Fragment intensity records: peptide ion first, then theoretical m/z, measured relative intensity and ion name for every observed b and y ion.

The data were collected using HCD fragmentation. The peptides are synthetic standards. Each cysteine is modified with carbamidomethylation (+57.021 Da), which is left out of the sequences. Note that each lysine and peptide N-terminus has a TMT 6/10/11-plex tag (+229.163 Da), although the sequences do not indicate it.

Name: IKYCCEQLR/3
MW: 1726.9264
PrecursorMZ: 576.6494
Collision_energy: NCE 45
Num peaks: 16
175.119 999 y1+
288.203 100 y2+
343.254 240 b1+
350.760 270 b2++
416.262 240 y3+
432.291 170 b3++
512.307 220 b4++
545.304 110 y4+
592.322 110 b5++
656.843 110 b6++
693.347 80 y8++
700.512 40 b2+
705.335 120 y5+
720.873 40 b7++
865.365 110 y6+
1028.429 190 y7+

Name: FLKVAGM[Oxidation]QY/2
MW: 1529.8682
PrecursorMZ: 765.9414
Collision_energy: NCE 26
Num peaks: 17
310.140 50 y2+
377.239 210 b1+
457.175 60 y3+
473.828 240 b4++
490.323 140 b2+
509.347 470 b5++
537.857 220 b6++
585.234 90 y5+
611.375 420 b7++
675.404 999 b8++
847.581 220 b3+
946.649 200 b4+
1017.686 210 b5+
1041.560 110 y7+
1074.708 110 b6+
1154.644 210 y8+
1221.743 130 b7+

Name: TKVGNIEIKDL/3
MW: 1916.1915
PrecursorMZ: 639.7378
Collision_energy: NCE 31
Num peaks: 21
331.218 61 b1+
344.742 184 b2++
394.276 265 b3++
422.786 204 b4++
479.808 693 b5++
480.302 347 y6++
536.350 469 b6++
600.871 999 b7++
604.387 367 y3+
657.413 428 b8++
688.476 20 b2+
717.471 326 y4+
787.544 20 b3+
793.998 102 y10++
846.513 326 y5+
958.609 41 b5+
959.597 102 y6+
1073.640 41 y7+
1130.662 102 y8+
1200.735 61 b7+
1229.730 41 y9+

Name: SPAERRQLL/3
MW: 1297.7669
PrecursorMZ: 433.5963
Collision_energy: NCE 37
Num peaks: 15
132.102 280 y1+
245.186 60 y2+
317.202 999 b1+
343.227 370 y5++
385.722 110 b5++
407.748 10 y6++
414.255 30 b2+
443.267 140 y7++
463.772 440 b6++
485.292 310 b3+
491.793 240 y8++
527.801 20 b7++
529.346 70 y4+
614.335 190 b4+
770.436 20 b5+

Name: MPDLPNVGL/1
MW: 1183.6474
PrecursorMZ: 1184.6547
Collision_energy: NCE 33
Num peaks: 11
361.211 390 b1+
458.263 20 b2+
499.287 180 y5+
573.290 999 b3+
612.372 40 y6+
686.374 480 b4+
783.427 30 b5+
824.451 90 y8+
897.470 160 b6+
996.539 110 b7+
1053.560 40 b8+

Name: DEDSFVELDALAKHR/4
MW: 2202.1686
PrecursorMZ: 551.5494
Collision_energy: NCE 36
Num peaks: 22
175.119 190 y1+
312.178 40 y2+
335.222 30 y3++
345.197 50 b1+
370.740 100 y4++
427.282 120 y5++
462.801 619 y6++
474.240 60 b2+
520.314 609 y7++
576.856 629 y8++
589.267 380 b3+
641.377 999 y9++
669.436 20 y3+
676.299 659 b4+
690.912 320 y10++
740.473 40 y4+
764.446 30 y11++
823.367 519 b5+
853.557 10 y5+
922.436 70 b6+
1039.621 10 y7+
1051.478 40 b7+